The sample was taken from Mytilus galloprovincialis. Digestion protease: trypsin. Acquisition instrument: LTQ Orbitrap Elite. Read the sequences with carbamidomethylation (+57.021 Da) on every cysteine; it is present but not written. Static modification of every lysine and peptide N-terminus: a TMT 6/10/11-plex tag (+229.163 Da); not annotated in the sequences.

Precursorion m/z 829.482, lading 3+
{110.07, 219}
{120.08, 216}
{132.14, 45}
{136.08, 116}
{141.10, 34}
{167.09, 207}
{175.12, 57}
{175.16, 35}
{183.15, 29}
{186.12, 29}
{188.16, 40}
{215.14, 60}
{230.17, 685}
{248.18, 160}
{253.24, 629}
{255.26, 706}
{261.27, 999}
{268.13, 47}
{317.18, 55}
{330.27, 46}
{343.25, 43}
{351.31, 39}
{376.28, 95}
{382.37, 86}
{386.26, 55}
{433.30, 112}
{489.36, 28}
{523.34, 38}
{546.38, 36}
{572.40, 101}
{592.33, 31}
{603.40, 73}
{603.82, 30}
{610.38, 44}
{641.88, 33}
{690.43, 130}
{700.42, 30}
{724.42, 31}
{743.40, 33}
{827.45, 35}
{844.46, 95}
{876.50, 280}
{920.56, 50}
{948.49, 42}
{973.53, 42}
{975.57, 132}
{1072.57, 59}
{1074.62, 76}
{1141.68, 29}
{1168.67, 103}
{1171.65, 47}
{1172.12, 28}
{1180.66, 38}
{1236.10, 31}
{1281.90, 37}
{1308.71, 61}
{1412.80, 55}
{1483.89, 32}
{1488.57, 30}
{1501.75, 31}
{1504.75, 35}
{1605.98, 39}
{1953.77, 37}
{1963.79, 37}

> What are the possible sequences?
  KGFEFTLMVVGESGLGK	99%

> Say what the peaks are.
120.08 F immonium; 230.17 cleaved tag; 376.28 y1; 433.30 y2; 546.38 y3; 603.40 y4; 690.43 y5; 876.50 y7; 920.56 b4; 975.57 y8; 1074.62 y9; 1168.67 b6; 1412.80 b8